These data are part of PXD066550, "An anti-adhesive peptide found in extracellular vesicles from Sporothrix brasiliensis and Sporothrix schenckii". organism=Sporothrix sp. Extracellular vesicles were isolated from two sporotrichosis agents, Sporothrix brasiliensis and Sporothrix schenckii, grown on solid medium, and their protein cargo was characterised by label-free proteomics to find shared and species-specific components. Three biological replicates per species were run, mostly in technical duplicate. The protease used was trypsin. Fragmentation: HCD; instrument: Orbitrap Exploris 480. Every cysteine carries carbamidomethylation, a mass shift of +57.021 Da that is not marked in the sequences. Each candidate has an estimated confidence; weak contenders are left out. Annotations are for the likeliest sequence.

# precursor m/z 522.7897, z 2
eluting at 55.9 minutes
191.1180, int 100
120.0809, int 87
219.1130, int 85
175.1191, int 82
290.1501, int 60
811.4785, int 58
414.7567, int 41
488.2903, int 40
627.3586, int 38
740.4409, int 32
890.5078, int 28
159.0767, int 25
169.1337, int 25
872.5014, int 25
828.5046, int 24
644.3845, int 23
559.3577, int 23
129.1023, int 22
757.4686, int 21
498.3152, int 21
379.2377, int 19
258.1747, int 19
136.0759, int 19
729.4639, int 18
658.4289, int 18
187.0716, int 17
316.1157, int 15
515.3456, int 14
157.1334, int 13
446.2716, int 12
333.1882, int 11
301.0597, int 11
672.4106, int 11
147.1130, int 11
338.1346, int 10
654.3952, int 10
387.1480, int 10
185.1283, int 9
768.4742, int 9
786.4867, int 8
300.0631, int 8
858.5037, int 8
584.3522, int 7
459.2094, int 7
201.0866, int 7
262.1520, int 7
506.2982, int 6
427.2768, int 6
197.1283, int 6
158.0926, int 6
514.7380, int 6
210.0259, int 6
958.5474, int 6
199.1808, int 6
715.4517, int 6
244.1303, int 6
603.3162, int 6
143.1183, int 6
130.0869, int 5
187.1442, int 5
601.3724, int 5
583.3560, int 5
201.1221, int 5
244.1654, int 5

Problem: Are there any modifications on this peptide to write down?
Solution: Nope.

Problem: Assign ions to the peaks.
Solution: 175.1191 (y(1) +R); 333.1882 (y(3) +GT); 446.2716 (y(4) +L); 559.3577 (y(5) +I); 658.4289 (y(6) +V); 729.4639 (y(7) +A); 858.5037 (y(8) +E); 187.0716 (b(2) +DA); 316.1157 (b(3) +E); 387.1480 (b(4) +A); 158.0926 (y(1)-NH3); 159.0767 (a(2))

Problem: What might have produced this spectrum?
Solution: DAEAVILGTR, 99%

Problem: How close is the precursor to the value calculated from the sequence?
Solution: Theoretical m/z 522.7878; mass error +3.6 ppm.

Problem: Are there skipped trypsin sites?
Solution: None were missed.